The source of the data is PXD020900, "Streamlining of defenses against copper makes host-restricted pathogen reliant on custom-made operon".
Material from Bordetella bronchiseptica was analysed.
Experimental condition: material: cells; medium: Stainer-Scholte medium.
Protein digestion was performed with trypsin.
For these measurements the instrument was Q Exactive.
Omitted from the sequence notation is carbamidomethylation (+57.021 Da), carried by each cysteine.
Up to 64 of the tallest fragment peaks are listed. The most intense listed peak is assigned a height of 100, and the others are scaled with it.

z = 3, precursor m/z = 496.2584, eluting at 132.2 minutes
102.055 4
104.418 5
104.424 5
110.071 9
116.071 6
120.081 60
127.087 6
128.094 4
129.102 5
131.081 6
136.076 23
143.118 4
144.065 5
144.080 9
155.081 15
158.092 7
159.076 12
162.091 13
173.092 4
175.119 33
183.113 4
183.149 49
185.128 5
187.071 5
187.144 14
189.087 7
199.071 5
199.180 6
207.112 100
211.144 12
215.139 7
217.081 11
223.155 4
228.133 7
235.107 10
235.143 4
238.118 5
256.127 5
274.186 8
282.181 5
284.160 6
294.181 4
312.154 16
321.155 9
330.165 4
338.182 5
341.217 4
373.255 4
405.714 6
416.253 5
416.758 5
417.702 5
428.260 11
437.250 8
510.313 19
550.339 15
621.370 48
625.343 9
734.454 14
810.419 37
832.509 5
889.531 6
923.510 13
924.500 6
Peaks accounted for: 175.119 y1 +R, 274.186 y2 +V, 373.255 y3 +V, 510.313 y4 +H, 625.343 y5 +D, 810.419 y7 +GQ, 405.714 y7(2+), 923.510 y8 +I, 235.107 b2 +SF, 158.092 y1-NH3, 207.112 a2, 187.144 internal TL-CO, 189.087 internal DT-CO, 199.071 internal DT-H2O, 215.139 internal TL, 217.081 internal DT, 312.154 internal DTL-H2O, 330.165 internal DTL, 110.071 immonium H, 120.081 immonium F
Putative peptide: SFDTLIGQDHVVR
Estimated probability: 99%
Formula: C65H103N19O21
Precursor mass error: -2.8 ppm
Matched intensity: 49%
Protein match: DNA polymerase III subunit gamma/tau (dnaX, A0ABR4R857)
Residues: 62-74
Neutral mass: 1485.753 Da
Order not shown by the fragments: S1-F2, D3-L5, G7-Q8